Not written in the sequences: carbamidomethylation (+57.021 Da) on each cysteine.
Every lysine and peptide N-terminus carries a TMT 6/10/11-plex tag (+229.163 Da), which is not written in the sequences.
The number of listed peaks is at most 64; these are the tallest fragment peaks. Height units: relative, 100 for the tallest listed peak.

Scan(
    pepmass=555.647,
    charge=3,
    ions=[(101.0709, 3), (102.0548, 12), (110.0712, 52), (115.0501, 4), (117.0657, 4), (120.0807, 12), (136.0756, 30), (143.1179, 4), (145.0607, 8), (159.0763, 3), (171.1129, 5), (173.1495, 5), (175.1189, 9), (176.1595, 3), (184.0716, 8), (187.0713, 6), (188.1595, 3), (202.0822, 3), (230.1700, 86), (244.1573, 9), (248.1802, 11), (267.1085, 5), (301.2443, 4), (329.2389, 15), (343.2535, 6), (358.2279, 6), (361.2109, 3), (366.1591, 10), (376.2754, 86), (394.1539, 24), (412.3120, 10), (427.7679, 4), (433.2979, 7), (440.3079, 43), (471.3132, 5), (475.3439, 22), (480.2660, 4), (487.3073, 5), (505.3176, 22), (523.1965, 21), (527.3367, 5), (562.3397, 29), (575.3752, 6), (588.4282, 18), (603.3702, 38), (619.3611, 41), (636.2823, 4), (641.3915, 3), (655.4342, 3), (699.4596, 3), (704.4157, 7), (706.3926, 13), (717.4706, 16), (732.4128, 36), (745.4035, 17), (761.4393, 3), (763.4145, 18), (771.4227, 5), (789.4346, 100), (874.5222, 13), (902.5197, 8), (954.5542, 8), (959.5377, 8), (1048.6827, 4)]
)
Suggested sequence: PLYEGLGSGGEK, 99%
Explained intensity: 70%; Backbone bonds with an ion: 10 of 11; Protein match: Actin-related protein 10 (ACTR10, Q9NZ32); Order not fixed by the main ion series: P1-L2
What each peak is: imm E at 102.0548 | internal GG at 115.0501 | internal GS-CO at 117.0657 | imm Y at 136.0756 | internal GL-CO at 143.1179 | internal GS at 145.0607 | internal EG-CO at 159.0763 | internal GL at 171.1129 | internal GSG-H2O at 184.0716 | internal EG at 187.0713 | internal GSG at 202.0822 | cleaved tag at 230.1700 | y2-H2O^2 at 244.1573 | y1 at 376.2754 | a2 at 412.3120 | b2 at 440.3079 | y2-H2O at 487.3073 | y2 at 505.3176 | y3 at 562.3397 | a3 at 575.3752 | b3 at 603.3702 | y4 at 619.3611 | a4 at 704.4157 | y5 at 706.3926 | b4 at 732.4128 | y6-H2O at 745.4035 | a5 at 761.4393 | y6 at 763.4145 | b5-H2O at 771.4227 | b5 at 789.4346 | a6 at 874.5222 | b6 at 902.5197 | b7 at 959.5377

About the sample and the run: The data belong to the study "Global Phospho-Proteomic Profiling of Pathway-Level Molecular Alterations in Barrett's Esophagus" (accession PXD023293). Source species: Homo sapiens. The sample: material: esophageal biopsy; multiplexed: Barrett's esophagus, paired adjacent normal and non-Barrett's control biopsies. Peptides were generated by digestion with trypsin. The instrument used was Q Exactive HF-X. The software merged each recognised isotope cluster into one peak at charge 1.